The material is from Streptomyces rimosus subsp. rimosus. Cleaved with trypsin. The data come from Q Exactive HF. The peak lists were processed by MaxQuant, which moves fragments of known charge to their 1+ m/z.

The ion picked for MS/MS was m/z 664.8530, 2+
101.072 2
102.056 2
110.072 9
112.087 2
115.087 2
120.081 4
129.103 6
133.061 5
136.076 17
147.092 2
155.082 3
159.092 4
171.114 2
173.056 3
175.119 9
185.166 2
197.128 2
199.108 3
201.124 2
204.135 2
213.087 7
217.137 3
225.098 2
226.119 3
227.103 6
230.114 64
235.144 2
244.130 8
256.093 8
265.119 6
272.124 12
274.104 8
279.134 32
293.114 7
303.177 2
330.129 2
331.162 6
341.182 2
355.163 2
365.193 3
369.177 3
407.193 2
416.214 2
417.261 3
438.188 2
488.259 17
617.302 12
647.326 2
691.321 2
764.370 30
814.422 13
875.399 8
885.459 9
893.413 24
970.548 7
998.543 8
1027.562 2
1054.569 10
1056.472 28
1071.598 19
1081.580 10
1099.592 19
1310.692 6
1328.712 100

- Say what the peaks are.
  133.06 y1 +N; 230.11 y2 +P; 331.16 y3 +T; 417.26 b3 +IFR; 814.42 b7; 885.46 b8 +A; 998.54 b9 +L; 1099.59 b10 +T; 213.09 y2-NH3; 1081.58 b10-H2O; 970.55 a9; 1071.60 a10; 112.09 immonium R-NH3; 120.08 immonium F

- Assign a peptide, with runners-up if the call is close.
  IFRPNADALTPN (prob. 99%)

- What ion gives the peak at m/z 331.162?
  The signal at m/z 331.162 corresponds to y3, namely the last 3 residues (TPN), charge 1+.

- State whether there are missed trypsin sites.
  Zero missed sites.

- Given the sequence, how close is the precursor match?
  We calculate m/z 664.8515, so the error is +2.3 ppm.